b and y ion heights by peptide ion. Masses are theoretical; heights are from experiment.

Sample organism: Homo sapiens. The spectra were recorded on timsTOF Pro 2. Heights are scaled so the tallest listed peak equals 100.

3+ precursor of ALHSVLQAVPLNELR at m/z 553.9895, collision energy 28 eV
820.4676:14% b8
749.4305:36% b7
743.4248:30% b14++
741.4254:100% y6
644.3726:13% y5
621.3719:20% b6
531.2885:35% y4
508.2878:12% b5
460.2716:12% b9++
409.2194:5% b4
371.2163:40% y6++
322.1874:20% b3
288.2030:22% y2

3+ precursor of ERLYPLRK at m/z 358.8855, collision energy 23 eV
676.4141:37% y5
562.2984:8% b4
513.3508:100% y4
416.2980:43% y3
399.2350:43% b3
303.2139:15% y2
286.1510:62% b2
257.1790:42% y4++

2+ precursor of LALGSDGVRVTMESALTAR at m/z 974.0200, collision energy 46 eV
1487.7522:69% b15
1329.6831:24% b13
1078.5562:71% y10
979.4877:26% y9
618.3569:100% y6

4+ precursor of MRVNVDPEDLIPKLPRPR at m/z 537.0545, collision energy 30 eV
1169.5619:33% b10
863.5574:55% y7
715.3556:35% b6
667.4012:82% y11++
638.4097:22% y5
600.3286:100% b5
585.2846:20% b10++
545.3664:20% y9++
525.3256:42% y4
501.2602:73% b4
488.8244:98% y8++
432.2823:47% y7++

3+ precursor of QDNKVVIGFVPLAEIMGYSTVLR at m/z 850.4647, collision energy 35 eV
1449.7770:32% y13
1310.7467:34% b12
1239.6401:15% y11
1168.6030:57% y10
1100.6099:68% b10
1039.5604:17% y9
1001.5414:46% b9
926.4764:75% y8
854.4730:95% b8
812.4589:15% b15++
797.4516:91% b7
795.4359:37% y7
755.9169:100% b14++
738.4145:86% y6
725.3922:38% y13++
691.3956:34% b13++
655.8770:65% b12++
599.3350:68% b11++
585.2991:78% b5
575.3511:98% y5
550.8086:71% b10++
501.2744:97% b9++
488.3191:34% y4
486.2307:66% b4
463.7419:63% y8++
427.7402:62% b8++

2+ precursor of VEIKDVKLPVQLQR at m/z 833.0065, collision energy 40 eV
1436.8948:23% y12
1195.7157:40% y10
1080.6888:21% y9
981.6204:93% y8
925.5717:49% b8
853.5254:88% y7
812.4876:12% b7
740.4413:100% y6
684.3926:67% b6
643.3886:67% y5
585.3243:65% b5
342.2024:71% b3
229.1183:47% b2

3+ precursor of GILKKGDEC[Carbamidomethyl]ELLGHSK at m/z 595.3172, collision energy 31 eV
1372.6526:25% y12
1244.5576:9% y11
1187.5361:26% y10
1130.5510:26% b10
1072.5092:10% y9
943.4666:20% y8
841.4778:10% b8
807.4194:42% y14++
783.4359:9% y7
750.8774:29% y13++
712.4352:9% b7
686.8299:34% y12++
654.3933:92% y6
622.7824:11% y11++
622.3212:33% b11++
565.7792:52% b10++
541.3093:48% y5
501.2579:23% b9++
472.2369:53% y8++
428.2252:100% y4
412.2918:27% b4
371.2037:48% y3
356.7213:65% b7++